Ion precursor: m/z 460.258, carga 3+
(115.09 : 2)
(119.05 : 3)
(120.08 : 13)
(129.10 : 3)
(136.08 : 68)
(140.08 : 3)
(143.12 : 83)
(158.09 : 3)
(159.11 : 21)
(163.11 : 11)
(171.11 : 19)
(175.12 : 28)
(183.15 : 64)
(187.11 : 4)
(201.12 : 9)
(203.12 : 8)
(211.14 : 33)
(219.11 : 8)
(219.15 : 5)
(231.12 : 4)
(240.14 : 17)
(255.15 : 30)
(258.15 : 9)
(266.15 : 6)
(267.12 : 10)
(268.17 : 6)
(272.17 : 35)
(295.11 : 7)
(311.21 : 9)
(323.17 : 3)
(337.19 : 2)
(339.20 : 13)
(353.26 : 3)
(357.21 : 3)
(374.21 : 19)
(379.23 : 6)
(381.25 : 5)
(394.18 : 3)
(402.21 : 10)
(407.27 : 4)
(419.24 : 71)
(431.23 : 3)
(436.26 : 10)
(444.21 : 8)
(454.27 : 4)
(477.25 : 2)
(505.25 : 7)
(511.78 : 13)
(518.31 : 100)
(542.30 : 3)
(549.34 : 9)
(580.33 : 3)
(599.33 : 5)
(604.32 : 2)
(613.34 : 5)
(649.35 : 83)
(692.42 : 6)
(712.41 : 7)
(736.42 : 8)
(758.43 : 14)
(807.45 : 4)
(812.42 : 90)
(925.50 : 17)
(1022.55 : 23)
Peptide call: GLSVPIYMVFPR
Posterior probability: 99%
PTMs: none
Elemental formula: C66H103N15O15S
Cleavages seen: 10 of 11
Source protein: Vacuolar protein sorting-associated protein 26C (VPS26C, O14972)
Organism: Homo sapiens
Neutral mass: 1377.752 Da
Residues the ladder does not order: G1-L2
What each peak is:
mz,ion
120.08,immonium F
136.08,immonium Y
143.12,a2
158.09,y1-NH3
159.11,SV-CO internal
171.11,b2
175.12,y1
183.15,PI-CO internal
187.11,SV internal
201.12,LS internal
203.12,MV-CO internal
211.14,PI internal
231.12,MV internal
240.14,b3-H2O
255.15,y2-NH3
258.15,b3
267.12,YM-CO internal
272.17,y2
295.11,YM internal
339.20,b4-H2O
357.21,b4
374.21,PIY internal
394.18,YMV internal
402.21,y3-NH3
419.24,y3
436.26,b5-H2O
454.27,b5
505.25,PIYM internal
511.78,y8²⁺
518.31,y4
549.34,b6-H2O
604.32,PIYMV internal
649.35,y5
712.41,b7-H2O
812.42,y6
925.50,y7
1022.55,y8

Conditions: The specimen is from Homo sapiens. The protein sample was treated with trypsin for digestion. The fragments were produced by HCD.